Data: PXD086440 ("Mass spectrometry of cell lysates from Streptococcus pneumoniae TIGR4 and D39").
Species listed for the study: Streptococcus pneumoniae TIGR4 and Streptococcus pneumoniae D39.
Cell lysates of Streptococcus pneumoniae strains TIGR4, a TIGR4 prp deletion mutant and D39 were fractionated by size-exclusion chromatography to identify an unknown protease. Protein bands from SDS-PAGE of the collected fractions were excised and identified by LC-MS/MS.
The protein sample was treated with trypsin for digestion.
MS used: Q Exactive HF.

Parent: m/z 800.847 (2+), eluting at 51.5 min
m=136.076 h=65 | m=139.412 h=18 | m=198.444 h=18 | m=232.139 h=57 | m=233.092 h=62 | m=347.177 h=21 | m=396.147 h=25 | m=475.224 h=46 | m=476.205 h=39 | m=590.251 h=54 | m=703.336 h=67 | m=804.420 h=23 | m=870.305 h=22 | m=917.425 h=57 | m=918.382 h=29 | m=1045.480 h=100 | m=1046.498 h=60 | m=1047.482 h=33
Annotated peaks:
1045.480  y10+
703.336  y6+
136.076  Y immonium
233.092  b2-H2O+
232.139  y2+
917.425  y8+
590.251  y5+
475.224  y4+
Putative peptide: YSASM[+15.9949]GADVLDENGR
Reliability: probable, 90%
Formula: C64H101N19O27S; Explained intensity: 64%; Backbone bonds with an ion: 6 of 14; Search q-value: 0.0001; Protein: Proline--tRNA ligase (proS, Q04MI4); Position in protein: 455-469; Species: Streptococcus pneumoniae; Measured neutral mass: 1599.679 Da